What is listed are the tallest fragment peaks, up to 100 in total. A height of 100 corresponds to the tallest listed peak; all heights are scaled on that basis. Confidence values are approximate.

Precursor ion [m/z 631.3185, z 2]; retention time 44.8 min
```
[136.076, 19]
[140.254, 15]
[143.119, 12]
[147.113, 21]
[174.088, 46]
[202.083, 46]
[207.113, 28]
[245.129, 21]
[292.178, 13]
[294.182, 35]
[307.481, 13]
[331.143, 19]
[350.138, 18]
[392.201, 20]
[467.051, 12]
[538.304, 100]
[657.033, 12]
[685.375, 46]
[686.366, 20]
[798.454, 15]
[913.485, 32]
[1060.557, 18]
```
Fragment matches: [(147.11, "y1+"), (174.09, "a2+"), (202.08, "b2+"), (245.13, "int(FP)"), (294.18, "y2+"), (331.14, "b3-H2O+"), (350.14, "int(SFD)"), (392.20, "int(FPF)"), (538.30, "y4+"), (685.38, "y5+"), (798.45, "y6+"), (913.49, "y7+"), (1060.56, "y8+")]
Proposed sequence: NSFDIFPFFK
ID confidence: confident, 99%
Formula: C64H84N12O15 | Monoisotopic mass: 1260.6179 Da | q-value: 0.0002 | Order not fixed by the main ion series: N1-S2, P7-F8

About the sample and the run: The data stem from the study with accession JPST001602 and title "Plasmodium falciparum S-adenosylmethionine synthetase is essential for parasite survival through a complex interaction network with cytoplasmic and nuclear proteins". Recorded for this sample: organism: Plasmodium falciparum; strain: NF54; extract: streptavidin pull-down of biotinylated proteins; method: nanoLC-MS/MS Orbitrap Exploris 480 DDA positive mode. The digest was prepared with trypsin. Peptides were fragmented with HCD.